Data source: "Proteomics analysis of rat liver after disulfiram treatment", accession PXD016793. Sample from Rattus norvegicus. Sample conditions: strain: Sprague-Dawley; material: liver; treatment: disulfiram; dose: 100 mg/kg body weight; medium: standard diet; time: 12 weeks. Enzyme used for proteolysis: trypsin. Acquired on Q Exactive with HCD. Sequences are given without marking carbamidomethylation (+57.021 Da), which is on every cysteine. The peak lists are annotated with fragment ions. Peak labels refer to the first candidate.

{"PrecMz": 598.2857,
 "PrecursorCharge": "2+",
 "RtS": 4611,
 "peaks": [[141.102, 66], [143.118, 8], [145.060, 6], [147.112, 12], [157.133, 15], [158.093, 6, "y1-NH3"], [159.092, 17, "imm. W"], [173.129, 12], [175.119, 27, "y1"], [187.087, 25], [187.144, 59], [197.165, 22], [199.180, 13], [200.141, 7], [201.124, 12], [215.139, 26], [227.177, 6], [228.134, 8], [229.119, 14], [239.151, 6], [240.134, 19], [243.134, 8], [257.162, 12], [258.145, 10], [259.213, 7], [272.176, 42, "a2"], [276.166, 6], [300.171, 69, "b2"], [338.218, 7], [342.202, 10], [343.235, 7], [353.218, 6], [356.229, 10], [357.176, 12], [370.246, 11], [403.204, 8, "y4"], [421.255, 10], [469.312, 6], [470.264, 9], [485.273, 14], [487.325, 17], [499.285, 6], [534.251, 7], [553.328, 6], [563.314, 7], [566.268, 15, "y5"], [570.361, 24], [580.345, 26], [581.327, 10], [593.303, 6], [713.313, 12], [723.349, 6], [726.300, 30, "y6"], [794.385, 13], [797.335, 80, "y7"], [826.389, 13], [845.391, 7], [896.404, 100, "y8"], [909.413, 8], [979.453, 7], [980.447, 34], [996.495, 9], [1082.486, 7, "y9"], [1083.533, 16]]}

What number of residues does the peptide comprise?
Peptide length = 10 residues.

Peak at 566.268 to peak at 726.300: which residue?
Measured gap 160.032 versus residue mass 160.031: a match to cysteine (C) with carbamidomethylation.

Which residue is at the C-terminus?
Arginine (R)

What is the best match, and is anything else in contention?
LWVACYNGGR - 99%